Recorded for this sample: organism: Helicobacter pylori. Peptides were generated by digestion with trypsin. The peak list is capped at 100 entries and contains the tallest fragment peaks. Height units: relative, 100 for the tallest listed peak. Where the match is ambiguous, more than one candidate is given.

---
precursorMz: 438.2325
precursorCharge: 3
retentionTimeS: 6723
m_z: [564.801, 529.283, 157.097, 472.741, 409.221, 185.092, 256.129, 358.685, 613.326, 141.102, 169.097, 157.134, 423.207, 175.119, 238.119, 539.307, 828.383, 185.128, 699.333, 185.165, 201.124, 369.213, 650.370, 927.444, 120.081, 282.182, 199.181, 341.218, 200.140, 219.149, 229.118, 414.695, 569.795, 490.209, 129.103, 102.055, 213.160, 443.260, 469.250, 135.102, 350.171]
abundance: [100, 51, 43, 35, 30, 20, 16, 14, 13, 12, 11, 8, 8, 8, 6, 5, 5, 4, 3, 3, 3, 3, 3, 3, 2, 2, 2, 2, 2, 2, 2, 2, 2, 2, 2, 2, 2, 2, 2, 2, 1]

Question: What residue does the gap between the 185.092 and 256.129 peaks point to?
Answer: The gap equals 71.037 and corresponds to alanine (A), which has a residue mass of 71.037.

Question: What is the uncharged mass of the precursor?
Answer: Subtract 1.00728 from the m/z and multiply the result by 3: 1311.676 Da.

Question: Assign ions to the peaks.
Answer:
175.119	y1
358.685	y5^2
423.207	y6^2
472.741	y7^2
529.283	y8^2
564.801	y9^2
613.326	y10^2
409.221	y10^3
185.092	b2
256.129	b3
369.213	b4
539.307	y4-NH3
699.333	y5-NH3
350.171	y5-NH3^2
828.383	y6-NH3
414.695	y6-NH3^2
927.444	y7-NH3
238.119	b3-H2O
157.097	a2
341.218	a4
141.102	internal PA-CO
157.134	internal AL-CO
169.097	internal PA
185.128	internal AL
185.165	internal LV-CO
201.124	internal VE-CO
213.160	internal LV
229.118	internal VE
282.182	internal PAL
102.055	imm E

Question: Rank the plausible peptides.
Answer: SPALVEC[Carbamidomethyl]PQRR - 0.99